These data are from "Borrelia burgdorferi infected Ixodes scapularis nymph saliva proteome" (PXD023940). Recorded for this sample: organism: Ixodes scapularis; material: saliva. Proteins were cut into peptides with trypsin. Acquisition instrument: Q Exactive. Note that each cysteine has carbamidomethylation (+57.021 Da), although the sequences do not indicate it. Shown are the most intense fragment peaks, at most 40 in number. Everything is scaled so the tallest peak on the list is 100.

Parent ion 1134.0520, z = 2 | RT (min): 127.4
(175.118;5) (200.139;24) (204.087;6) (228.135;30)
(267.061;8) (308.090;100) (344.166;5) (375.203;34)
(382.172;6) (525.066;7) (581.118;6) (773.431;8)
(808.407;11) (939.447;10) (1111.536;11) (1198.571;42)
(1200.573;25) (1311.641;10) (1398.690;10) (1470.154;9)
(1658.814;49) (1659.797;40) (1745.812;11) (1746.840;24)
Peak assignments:
175.118 → y1+ +R
808.407 → y8+
939.447 → y9+ +M
1111.536 → y11+ +TA
1198.571 → y12+ +S
1311.641 → y13+ +I
1398.690 → y14+ +S
1658.814 → y16+ +PY
1745.812 → y17+ +S
228.135 → b2+ +NI
375.203 → b3+ +F
1746.840 → b16+
200.139 → a2+
Rank 1: NIFFSPYSISTAMGMVFAGAR
Probability: 0.99
Formula: C104H155N25O28S2; Theoretical neutral mass: 2266.0915 Da; Precursor error: -0.9 ppm; Share of listed intensity explained: 55%; Bond coverage: 12 of 20; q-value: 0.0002; Neutral mass: 2266.089 Da; Stretches of unproven order: N1-I2, P6-Y7, T11-A12, G14-V16, F17-A20